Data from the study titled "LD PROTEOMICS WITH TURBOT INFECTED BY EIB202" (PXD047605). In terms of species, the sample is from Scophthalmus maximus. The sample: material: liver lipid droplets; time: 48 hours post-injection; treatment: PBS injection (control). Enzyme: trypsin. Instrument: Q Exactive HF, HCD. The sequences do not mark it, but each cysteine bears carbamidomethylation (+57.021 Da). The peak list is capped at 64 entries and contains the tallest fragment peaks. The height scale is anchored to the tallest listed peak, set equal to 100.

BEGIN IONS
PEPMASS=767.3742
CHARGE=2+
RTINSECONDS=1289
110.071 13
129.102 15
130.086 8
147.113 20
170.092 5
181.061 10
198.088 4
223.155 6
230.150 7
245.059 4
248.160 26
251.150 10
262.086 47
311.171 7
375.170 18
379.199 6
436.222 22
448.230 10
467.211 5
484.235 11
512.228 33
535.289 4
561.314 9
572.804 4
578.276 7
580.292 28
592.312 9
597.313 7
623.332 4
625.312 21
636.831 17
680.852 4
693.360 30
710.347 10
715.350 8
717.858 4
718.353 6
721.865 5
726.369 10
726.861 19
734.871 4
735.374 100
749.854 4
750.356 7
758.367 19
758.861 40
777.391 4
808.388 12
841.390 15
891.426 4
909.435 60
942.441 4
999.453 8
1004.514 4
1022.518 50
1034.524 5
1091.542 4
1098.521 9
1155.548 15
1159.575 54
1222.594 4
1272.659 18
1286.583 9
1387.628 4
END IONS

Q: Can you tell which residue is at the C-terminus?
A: Lysine, K.

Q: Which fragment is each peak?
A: y1 = 147.11, y2 = 248.16, y3 = 379.20, y4 = 436.22, y5 = 535.29, y6 = 592.31, y7 = 693.36, y8 = 808.39, y9 = 909.44, y10 = 1022.52, y11 = 1159.58, y11^2 = 580.29, y12 = 1272.66, y12^2 = 636.83, y13^2 = 710.35, b2 = 262.09, b3 = 375.17, b4 = 512.23, b5 = 625.31, b6 = 726.37, b7 = 841.39, b8 = 942.44, b9 = 999.45, b10 = 1098.52, b11 = 1155.55, b11^2 = 578.28, b12 = 1286.58, b13 = 1387.63, y1-H2O = 129.10, y1-NH3 = 130.09, y2-H2O = 230.15, y9-H2O = 891.43, y10-H2O = 1004.51, b2-CH4SO = 198.09, b2-NH3 = 245.06, b3-CH4SO = 311.17, b4-CH4SO = 448.23, b5-CH4SO = 561.31, b7-CH4SO = 777.39, b10-CH4SO = 1034.52, b11-CH4SO = 1091.54, b12-CH4SO = 1222.59, a4 = 484.24, a5 = 597.31, prec-CH4SO^2 = 735.37, prec-H2O^2 = 758.37, prec-NH3^2 = 758.86, internal LH-CO = 223.16, internal LH = 251.15, imm H = 110.07

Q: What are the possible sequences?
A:
1. NM[Oxidation]LHITDTGVGMTK (99%)

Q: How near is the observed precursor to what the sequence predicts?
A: The mass error is +0.7 ppm, as the calculated m/z is 767.3736.

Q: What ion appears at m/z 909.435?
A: m/z 909.435 = y9; the last 9 residues (TDTGVGMTK), charge 1+.

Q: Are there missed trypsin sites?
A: Missed sites: 0.

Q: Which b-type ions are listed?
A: b2, b3, b4, b5, b6, b7, b8, b9, b10, b11, b12 and b13.